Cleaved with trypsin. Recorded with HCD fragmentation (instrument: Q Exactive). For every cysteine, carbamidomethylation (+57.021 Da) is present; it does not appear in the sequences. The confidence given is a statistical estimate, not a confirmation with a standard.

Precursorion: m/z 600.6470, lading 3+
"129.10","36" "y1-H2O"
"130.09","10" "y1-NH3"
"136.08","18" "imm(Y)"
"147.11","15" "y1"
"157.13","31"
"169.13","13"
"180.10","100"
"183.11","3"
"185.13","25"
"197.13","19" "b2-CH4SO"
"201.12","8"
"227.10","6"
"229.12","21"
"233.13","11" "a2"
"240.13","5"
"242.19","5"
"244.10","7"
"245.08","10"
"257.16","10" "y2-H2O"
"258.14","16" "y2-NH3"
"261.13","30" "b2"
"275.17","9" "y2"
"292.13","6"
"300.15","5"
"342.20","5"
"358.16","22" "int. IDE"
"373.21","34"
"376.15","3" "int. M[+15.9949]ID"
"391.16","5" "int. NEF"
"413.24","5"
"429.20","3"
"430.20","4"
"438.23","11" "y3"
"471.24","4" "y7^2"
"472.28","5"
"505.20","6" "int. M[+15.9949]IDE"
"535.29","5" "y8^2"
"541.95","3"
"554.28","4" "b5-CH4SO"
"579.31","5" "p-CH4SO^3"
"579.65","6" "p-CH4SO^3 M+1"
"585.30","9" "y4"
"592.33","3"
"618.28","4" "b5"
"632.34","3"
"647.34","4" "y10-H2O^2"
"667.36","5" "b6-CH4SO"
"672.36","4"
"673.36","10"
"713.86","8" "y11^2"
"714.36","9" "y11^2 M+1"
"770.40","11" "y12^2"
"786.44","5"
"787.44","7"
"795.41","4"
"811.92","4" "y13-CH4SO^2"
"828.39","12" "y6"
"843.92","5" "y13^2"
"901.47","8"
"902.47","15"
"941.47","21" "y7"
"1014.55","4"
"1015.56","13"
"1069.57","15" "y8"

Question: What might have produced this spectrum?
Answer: LM[+15.9949]IDEIKLNEFYQK, 99%
Apparently also in the isolation window: ALLDLAEVPEK (2+, m/z 599.34): b2 185.13, y3 373.21, b4 413.24, y4 472.28, y6 672.36